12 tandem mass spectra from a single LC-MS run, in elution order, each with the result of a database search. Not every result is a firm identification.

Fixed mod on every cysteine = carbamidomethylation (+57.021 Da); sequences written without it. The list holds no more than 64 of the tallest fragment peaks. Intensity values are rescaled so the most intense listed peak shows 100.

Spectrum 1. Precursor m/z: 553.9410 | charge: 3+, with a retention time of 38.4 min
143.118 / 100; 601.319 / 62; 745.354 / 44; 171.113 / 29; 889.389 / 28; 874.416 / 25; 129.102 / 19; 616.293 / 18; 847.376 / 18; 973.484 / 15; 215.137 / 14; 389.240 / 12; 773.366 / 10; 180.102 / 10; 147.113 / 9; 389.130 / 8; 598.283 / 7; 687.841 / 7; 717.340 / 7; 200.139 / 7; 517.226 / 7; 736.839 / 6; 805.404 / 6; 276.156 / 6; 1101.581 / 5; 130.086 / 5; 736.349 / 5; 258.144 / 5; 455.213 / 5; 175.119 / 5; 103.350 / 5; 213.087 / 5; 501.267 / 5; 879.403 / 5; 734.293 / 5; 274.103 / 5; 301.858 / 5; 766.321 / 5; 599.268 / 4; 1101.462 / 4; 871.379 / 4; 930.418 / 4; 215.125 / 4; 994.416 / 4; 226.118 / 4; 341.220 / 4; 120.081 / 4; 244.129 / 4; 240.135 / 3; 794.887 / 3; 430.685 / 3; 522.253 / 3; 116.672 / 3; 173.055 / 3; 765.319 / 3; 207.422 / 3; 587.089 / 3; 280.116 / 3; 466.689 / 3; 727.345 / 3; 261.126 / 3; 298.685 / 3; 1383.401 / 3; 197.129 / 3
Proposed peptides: {"AVN(deam)GTDKVTGDPDLEK": "strong"}
Identified fragments:
y1-H2O: 129.102
y1-NH3: 130.086
a2: 143.118
y1: 147.113
b2: 171.113
internal N(deam)G: 173.055
internal DP: 213.087
internal DK: 244.129
a3: 258.144
internal N(deam)GT: 274.103
y2: 276.156
internal N(deam)GTD: 389.130
y3: 389.240
internal PDLE: 455.213
y5: 601.319
y13++: 687.841
y14-H2O++: 736.349
y14-NH3++: 736.839
y14++: 745.354
y7: 773.366
y15++: 794.887
y8: 874.416
y9: 973.484
y10: 1101.581

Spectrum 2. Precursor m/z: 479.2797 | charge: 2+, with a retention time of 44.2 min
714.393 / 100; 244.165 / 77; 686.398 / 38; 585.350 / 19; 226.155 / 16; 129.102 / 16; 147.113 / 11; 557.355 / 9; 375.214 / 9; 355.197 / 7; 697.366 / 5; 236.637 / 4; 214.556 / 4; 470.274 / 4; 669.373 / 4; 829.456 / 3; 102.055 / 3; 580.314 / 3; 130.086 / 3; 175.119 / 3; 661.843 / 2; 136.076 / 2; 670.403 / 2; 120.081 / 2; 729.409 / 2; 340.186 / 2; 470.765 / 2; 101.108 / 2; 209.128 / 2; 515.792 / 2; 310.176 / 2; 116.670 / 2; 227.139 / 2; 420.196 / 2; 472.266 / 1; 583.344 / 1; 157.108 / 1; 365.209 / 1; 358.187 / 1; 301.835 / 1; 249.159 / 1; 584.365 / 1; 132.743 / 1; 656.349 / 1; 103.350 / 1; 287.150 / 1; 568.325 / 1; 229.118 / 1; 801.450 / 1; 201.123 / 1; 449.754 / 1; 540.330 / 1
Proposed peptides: {"RFAPLEPK": "very strong"}
Identified fragments:
imm(K): 101.108
imm(E): 102.055
imm(F): 120.081
y1-H2O: 129.102
y1-NH3: 130.086
y1: 147.113
y2-H2O: 226.155
y2-NH3: 227.139
b4++: 236.637
y2: 244.165
b2-NH3: 287.150
internal PLE: 340.186
y3-H2O: 355.197
b3-NH3: 358.187
b3: 375.214
prec-H2O++: 470.274
prec-NH3++: 470.765
b4: 472.266
a5: 557.355
b5-NH3: 568.325
y5: 583.344
b5: 585.350
a6: 686.398
b6-NH3: 697.366
b6: 714.393
y7: 801.450

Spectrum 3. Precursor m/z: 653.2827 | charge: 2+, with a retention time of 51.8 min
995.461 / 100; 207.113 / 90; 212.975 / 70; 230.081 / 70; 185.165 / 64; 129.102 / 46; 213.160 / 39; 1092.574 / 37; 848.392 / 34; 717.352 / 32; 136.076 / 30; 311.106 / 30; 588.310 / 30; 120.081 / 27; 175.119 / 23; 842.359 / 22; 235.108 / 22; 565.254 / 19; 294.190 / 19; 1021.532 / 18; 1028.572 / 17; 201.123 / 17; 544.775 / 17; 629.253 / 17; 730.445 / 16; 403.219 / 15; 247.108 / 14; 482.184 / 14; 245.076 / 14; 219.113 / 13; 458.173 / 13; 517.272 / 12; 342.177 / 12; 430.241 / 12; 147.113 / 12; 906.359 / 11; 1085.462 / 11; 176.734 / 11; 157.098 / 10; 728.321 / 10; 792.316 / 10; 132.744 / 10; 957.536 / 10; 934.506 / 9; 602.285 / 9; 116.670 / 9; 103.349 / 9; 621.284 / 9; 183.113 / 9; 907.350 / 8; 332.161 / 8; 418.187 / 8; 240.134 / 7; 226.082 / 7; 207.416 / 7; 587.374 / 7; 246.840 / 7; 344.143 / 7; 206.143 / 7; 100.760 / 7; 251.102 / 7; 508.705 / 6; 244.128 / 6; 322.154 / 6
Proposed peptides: {"YM(ox)FMEASAP(ox)AR": "moderate"}
Identified fragments:
imm(F): 120.081
imm(Y): 136.076
y1: 175.119
b2-CH4SO: 247.108
b2: 311.106
y3-NH3: 342.177
y4: 430.241
b3: 458.173
y5: 517.272
y6: 588.310
prec-CH4SO++: 621.284
y7: 717.352
y8: 848.392
y9: 995.461

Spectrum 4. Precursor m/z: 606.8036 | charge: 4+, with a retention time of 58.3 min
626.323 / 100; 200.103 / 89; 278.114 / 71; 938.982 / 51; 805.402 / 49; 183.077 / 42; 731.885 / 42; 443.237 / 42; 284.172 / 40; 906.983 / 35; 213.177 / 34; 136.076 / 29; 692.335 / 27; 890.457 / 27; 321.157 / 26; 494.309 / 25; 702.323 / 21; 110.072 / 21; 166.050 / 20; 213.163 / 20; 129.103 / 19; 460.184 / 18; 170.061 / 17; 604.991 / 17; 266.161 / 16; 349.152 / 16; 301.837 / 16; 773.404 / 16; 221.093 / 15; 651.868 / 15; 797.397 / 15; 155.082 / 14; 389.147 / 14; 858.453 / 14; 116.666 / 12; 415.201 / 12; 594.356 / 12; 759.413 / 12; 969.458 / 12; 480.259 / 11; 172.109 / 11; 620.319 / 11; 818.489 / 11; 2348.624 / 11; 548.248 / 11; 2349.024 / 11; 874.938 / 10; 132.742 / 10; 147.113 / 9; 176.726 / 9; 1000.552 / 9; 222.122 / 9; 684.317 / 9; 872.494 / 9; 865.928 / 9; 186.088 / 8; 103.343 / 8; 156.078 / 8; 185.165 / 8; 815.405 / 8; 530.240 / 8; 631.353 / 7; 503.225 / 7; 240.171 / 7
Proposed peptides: {"AQYGGAPGLMCDN(deam)IRPVQPLHK picked at isotope +1": "strong"}
Identified fragments:
imm(H): 110.072
y1-H2O: 129.103
imm(Y): 136.076
y1: 147.113
a2: 172.109
b2-NH3: 183.077
internal GGA: 186.088
b2: 200.103
y2-H2O: 266.161
internal YGG: 278.114
y2: 284.172
internal QYG: 349.152
b5-NH3: 460.184
y4: 494.309
b6-H2O: 530.240
b6: 548.248
b8-H2O: 684.317
b8: 702.323
b9-H2O: 797.397
b9: 815.405
y7: 818.489

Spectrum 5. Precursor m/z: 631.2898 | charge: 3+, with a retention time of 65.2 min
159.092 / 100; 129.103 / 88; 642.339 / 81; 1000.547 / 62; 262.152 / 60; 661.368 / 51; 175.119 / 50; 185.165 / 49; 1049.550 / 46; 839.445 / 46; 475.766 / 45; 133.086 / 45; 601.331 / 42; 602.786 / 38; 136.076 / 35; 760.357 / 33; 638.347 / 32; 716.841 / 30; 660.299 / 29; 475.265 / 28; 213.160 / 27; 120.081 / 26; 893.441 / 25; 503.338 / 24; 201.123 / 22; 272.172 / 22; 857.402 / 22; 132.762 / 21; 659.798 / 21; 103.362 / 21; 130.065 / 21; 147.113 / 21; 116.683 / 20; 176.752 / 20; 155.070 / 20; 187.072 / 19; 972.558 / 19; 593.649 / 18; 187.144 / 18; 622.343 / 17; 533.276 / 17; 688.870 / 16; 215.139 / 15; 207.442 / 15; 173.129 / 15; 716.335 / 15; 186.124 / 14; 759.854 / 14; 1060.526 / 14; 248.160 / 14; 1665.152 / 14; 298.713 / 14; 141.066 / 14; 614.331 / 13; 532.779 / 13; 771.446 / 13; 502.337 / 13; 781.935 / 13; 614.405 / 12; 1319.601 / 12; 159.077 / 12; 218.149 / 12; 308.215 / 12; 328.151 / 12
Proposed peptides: {"ADWSLDGSECKPLCPR picked at isotope +1": "strong"}
Identified fragments:
a2: 159.077
imm(W): 159.092
y1: 175.119
b2: 187.072
y2: 272.172
y5: 642.339
y11++: 659.798
y11++ M+1: 660.299
y12++: 716.335
y12++ M+1: 716.841
y13++: 759.854
y13++ M+1: 760.357

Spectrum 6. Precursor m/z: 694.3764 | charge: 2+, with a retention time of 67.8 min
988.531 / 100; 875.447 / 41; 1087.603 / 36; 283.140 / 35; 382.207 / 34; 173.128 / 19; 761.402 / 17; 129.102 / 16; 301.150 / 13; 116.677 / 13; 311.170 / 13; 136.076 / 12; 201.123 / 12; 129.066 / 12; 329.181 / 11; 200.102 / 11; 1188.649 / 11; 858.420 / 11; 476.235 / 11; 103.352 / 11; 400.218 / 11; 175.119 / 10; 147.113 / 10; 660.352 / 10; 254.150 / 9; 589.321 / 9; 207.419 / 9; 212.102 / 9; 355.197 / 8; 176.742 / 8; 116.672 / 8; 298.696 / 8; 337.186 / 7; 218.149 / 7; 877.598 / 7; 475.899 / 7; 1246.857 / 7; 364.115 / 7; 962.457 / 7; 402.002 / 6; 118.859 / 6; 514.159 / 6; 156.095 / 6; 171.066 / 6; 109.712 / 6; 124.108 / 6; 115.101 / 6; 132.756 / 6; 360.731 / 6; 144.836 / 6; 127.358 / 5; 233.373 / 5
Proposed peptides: {"AGATVINTAIEEAK": "very strong"}
Identified fragments:
b2: 129.066
y1-H2O: 129.102
y1: 147.113
b3: 200.102
y2-NH3: 201.123
y2: 218.149
b4-H2O: 283.140
b4: 301.150
y3-H2O: 329.181
b5-H2O: 382.207
b5: 400.218
y4: 476.235
y5: 589.321
y6: 660.352
y7: 761.402
y8-NH3: 858.420
y8: 875.447
y9: 988.531
y10: 1087.603
y11: 1188.649

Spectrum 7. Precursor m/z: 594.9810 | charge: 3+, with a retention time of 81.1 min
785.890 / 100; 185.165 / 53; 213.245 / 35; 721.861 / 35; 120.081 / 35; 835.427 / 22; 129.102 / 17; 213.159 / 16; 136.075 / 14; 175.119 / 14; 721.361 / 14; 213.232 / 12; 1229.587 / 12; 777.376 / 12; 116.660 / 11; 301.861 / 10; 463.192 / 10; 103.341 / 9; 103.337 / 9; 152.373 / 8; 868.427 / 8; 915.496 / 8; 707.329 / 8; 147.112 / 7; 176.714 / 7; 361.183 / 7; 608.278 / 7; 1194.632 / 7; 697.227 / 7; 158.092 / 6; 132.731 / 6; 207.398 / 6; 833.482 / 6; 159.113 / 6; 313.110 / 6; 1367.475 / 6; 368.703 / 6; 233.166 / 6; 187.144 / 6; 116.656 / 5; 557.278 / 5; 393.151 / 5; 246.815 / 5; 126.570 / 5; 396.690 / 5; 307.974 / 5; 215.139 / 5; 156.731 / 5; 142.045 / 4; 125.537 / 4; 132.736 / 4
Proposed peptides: {"LVQGRPTYFLQW(diox)SR": "strong"}
Identified fragments:
imm(F): 120.081
imm(Y): 136.075
y1-NH3: 158.092
y1: 175.119
a2: 185.165
b2: 213.159
y5++: 361.183
y3-NH3: 463.192
y4: 608.278
y5: 721.361
y11++: 721.861
y12-NH3++: 777.376
y12++: 785.890
y13++: 835.427
y6: 868.427
b8: 915.496
y9: 1229.587

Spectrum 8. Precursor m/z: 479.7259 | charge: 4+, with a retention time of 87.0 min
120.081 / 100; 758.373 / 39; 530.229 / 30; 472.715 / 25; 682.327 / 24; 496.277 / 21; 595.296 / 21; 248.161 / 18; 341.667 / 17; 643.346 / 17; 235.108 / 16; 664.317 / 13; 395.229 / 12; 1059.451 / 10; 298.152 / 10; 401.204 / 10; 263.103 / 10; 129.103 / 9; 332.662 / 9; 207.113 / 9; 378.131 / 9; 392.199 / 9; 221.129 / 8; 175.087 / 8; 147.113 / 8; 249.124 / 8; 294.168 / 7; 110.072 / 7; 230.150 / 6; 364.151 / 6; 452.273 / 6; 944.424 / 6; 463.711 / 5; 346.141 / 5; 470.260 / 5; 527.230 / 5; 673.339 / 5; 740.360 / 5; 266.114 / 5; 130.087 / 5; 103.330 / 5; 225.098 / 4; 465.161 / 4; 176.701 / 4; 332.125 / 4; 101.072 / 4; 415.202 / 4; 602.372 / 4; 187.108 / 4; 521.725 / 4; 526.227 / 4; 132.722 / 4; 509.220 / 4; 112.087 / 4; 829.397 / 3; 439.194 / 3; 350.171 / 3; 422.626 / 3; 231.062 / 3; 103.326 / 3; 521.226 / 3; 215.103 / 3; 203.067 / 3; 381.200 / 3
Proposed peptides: {"RHSVDSFDDVDFTFTK": "very strong"}
Identified fragments:
imm(H): 110.072
imm(R-NH3): 112.087
imm(F): 120.081
y1-H2O: 129.103
y1-NH3: 130.087
y1: 147.113
internal SV: 187.108
internal DS: 203.067
internal SF-CO: 207.113
internal VD: 215.103
internal FT-CO: 221.129
internal HS: 225.098
y2-H2O: 230.150
internal DD: 231.062
internal SF: 235.108
y2: 248.161
internal FT: 249.124
internal FD: 263.103
b2: 294.168
b5++: 298.152
b6-H2O++: 332.662
b6++: 341.667
internal DFT-H2O: 346.141
internal TFT: 350.171
internal DFT: 364.151
internal FDD: 378.131
b3: 381.200
y3: 395.229
b7++: 415.202
internal HSVD: 439.194
b8-H2O++: 463.711
internal DSFD: 465.161
b8++: 472.715
y4: 496.277
b9-H2O++: 521.226
b9-H2O++ M+1: 521.725
b9++: 530.229
b5: 595.296
y5: 643.346
b6-H2O: 664.317
b6: 682.327
y6-H2O: 740.360
y6: 758.373
b7: 829.397
b8: 944.424
b9: 1059.451

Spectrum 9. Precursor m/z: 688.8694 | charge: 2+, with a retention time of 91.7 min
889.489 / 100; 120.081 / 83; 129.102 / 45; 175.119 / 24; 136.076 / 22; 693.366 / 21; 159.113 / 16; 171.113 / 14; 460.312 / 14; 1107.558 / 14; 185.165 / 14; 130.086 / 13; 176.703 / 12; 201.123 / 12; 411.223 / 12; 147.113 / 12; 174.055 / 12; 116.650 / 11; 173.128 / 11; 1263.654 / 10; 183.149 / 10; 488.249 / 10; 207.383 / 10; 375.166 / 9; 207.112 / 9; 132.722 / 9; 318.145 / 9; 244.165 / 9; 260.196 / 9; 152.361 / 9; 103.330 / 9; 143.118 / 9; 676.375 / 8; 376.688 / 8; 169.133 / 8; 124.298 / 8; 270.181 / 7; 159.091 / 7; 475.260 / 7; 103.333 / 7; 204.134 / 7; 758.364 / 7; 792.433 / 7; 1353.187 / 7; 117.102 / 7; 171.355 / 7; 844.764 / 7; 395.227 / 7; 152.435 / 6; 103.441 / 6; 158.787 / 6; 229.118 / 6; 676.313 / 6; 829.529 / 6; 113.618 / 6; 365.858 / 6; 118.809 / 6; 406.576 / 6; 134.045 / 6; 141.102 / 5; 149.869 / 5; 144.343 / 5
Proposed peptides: {"IGVW(diox)PVAFTGAAR": "strong"}
Identified fragments:
imm(F): 120.081
a2: 143.118
imm(W): 159.091
b2: 171.113
y1: 175.119
b3: 270.181
internal VW(diox): 318.145
internal GVW(diox): 375.166
y5: 475.260
b4: 488.249
y7: 693.366
y8: 792.433
y9: 889.489
y10: 1107.558
y12: 1263.654

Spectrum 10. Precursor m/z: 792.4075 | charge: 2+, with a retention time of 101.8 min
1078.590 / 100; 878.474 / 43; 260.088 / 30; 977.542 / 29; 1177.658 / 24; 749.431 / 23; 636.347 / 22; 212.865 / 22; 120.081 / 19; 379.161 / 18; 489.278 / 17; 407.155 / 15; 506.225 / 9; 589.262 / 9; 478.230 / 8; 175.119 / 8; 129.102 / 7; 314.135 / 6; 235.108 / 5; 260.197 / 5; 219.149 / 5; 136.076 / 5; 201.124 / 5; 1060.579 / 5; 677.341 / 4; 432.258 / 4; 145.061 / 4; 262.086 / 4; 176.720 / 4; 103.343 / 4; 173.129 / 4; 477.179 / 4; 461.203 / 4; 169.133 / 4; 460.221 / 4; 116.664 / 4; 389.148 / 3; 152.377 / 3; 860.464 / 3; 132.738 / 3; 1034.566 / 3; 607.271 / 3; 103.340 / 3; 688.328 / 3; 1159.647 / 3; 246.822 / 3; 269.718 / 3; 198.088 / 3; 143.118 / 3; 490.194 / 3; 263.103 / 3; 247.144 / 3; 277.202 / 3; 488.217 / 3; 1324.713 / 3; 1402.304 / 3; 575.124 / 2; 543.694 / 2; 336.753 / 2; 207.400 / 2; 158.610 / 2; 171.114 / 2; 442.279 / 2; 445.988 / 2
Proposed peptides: {"SGDFVTVELFGGSLR": "very strong"}
Identified fragments:
imm(F): 120.081
b2: 145.061
internal VT-CO: 173.129
y1: 175.119
internal VT: 201.124
internal FV-CO: 219.149
internal DF-CO: 235.108
internal FV: 247.144
b3: 260.088
internal DF: 263.103
a4: 379.161
b4-H2O: 389.148
b4: 407.155
y4: 432.258
a5: 478.230
b5-H2O: 488.217
y5: 489.278
b5: 506.225
b6-H2O: 589.262
b6: 607.271
y6: 636.347
b7-H2O: 688.328
y7: 749.431
y8-H2O: 860.464
y8: 878.474
y9: 977.542
y10-H2O: 1060.579
y10: 1078.590
y11-H2O: 1159.647
y11: 1177.658

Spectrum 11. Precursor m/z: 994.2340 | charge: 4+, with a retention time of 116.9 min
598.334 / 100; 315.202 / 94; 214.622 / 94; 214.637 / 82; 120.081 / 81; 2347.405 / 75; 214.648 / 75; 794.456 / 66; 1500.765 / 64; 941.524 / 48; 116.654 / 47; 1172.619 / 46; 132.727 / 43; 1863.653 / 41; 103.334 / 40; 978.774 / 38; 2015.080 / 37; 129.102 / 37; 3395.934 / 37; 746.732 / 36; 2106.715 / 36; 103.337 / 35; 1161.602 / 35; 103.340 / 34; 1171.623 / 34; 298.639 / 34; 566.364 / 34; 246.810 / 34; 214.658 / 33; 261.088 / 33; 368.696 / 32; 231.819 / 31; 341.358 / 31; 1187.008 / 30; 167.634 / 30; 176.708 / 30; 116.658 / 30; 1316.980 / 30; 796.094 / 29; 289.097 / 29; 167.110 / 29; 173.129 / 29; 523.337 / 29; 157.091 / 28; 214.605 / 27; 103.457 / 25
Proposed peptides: {"NKLPLPECTWIYPDEDGTDGLCQLSEFPVPWPAK picked at isotope +1": "weak"}
Identified fragments:
imm(F): 120.081
y1-H2O: 129.102
y3: 315.202
b5: 566.364
y5: 598.334
y7: 794.456
y8: 941.524

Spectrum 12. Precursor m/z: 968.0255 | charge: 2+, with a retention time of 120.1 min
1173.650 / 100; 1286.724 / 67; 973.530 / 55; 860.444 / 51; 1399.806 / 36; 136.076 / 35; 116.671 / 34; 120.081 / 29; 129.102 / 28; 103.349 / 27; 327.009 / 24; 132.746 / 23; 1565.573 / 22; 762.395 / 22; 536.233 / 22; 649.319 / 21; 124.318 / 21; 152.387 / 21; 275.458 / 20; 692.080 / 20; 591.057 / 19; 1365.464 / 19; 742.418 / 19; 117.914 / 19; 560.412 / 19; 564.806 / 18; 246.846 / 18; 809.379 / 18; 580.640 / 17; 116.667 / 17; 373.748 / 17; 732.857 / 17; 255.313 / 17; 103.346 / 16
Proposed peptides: {"LN(deam)GSYLLSLITTDLASPR": "strong"}
Identified fragments:
imm(Y): 136.076
b5: 536.233
b6: 649.319
b7: 762.395
y8: 860.444
y9: 973.530
y11: 1173.650
y12: 1286.724
y13: 1399.806

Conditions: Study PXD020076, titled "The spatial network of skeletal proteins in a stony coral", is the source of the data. Source organism: Stylophora pistillata. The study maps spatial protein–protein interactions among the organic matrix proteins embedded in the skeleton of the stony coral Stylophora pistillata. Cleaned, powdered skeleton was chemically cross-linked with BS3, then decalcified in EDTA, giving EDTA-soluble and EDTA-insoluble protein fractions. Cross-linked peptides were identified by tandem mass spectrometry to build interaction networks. Sample details: material: skeleton (cleaned skeletal powder); treatment: BS3 cross-linking; extract: EDTA-soluble skeletal organic matrix. Digestion protease: trypsin. Which instrument? Q Exactive HF.